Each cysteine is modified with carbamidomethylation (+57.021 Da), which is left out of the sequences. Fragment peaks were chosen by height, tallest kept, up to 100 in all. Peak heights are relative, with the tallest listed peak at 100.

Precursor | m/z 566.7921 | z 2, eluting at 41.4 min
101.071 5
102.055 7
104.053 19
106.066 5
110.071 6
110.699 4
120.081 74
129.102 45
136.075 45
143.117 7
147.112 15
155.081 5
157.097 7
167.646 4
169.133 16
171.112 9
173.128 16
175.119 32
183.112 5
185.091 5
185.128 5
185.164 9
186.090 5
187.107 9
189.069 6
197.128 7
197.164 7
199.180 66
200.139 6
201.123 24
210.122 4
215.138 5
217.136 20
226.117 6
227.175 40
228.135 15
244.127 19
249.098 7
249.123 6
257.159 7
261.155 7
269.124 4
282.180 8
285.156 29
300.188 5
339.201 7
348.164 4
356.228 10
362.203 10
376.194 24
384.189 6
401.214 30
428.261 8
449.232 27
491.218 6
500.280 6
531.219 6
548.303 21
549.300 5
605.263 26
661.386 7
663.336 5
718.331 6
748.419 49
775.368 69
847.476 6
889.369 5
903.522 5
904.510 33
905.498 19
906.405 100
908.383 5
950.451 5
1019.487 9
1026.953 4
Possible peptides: {"ILMGLNDSNR": "99%"}
Modified residues: none; Chemical formula: C46H81N15O16S; Theoretical neutral mass: 1131.5706 Da; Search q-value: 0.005; Neutral mass: 1131.570 Da
Annotation: 175.12 -> y1, 376.19 -> y3, 491.22 -> y4, 605.26 -> y5, 775.37 -> y7, 906.41 -> y8, 1019.49 -> y9, 227.18 -> b2, 199.18 -> a2, 104.05 -> immonium M
Looks chimeric with: GGLGVSIVSTNK (2+), giving 147.11 -> y1, 228.14 -> b3, 261.16 -> y2, 285.16 -> b4, 362.20 -> y3, 449.23 -> y4, 548.30 -> y5, 661.39 -> y6, 748.42 -> y7, 904.51 -> y9

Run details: Protease used: trypsin. The instrument was Q Exactive.